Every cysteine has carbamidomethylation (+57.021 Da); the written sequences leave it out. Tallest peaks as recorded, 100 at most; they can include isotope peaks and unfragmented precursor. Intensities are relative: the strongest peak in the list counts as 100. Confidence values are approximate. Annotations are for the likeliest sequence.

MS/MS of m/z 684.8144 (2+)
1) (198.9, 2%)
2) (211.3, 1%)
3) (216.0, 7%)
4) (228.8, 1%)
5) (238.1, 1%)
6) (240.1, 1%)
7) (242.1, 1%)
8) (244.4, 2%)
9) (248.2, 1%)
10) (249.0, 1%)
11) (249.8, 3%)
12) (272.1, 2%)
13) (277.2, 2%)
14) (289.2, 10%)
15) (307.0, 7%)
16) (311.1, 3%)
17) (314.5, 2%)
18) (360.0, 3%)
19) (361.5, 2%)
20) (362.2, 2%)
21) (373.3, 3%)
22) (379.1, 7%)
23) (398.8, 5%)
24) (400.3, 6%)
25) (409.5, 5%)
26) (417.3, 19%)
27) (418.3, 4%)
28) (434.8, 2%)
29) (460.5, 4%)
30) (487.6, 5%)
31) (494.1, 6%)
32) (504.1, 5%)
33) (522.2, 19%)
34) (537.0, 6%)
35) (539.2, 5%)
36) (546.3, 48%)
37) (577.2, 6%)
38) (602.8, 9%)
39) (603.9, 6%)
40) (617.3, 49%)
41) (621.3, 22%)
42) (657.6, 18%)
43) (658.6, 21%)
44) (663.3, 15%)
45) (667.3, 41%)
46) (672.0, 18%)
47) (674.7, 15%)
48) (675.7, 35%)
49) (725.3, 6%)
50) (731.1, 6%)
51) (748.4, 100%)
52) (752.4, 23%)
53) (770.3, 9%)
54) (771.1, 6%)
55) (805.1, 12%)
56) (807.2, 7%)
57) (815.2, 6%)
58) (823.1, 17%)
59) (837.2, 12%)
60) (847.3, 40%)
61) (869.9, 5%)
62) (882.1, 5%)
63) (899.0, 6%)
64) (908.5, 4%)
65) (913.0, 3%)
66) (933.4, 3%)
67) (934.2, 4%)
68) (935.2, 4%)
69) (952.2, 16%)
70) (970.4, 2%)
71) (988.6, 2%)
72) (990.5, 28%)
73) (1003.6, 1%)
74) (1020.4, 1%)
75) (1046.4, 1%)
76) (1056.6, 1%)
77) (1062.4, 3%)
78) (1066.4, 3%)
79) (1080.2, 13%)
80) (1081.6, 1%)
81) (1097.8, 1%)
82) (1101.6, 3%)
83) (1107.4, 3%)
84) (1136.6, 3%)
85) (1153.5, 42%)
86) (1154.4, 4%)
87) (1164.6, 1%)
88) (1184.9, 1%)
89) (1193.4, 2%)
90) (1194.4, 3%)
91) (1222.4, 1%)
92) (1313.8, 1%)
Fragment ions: 289.2 y2 +NR; 417.3 y3 +K; 546.3 y4 +E; 617.3 y5 +A; 748.4 y6 +M; 621.3 b5; 752.4 b6 +M; 823.1 b7 +A; 952.2 b8 +E; 1080.2 b9 +K; 1194.4 b10 +N; 272.1 y2-NH3; 400.3 y3-NH3; 935.2 b8-NH3; 1062.4 b9-H2O; 522.2 a4; 675.7 p-H2O++; 418.3 y3 iso1
Proposed sequence: EQYEAMAEKNR - 99%
Mods: none
Error: +0.2 ppm
Share of listed intensity explained: 45%
Protein match: Keratin, type I cytoskeletal 15 (KRT15, P19012)
Position in protein: 280-290
Measured neutral mass: 1367.614 Da
Residues whose order the peaks leave open: E1-A5

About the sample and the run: The sample originates from Homo sapiens. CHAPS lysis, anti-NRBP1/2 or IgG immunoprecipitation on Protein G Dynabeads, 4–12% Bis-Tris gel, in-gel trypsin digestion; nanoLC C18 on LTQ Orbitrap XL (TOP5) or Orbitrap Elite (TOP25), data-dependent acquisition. Conditions of this sample: strain: MCF-7; material: cells; extract: immunoprecipitate, in-gel trypsin digest. Protein cleavage by trypsin. MS2 resolution: low (0.5 m/z tolerance).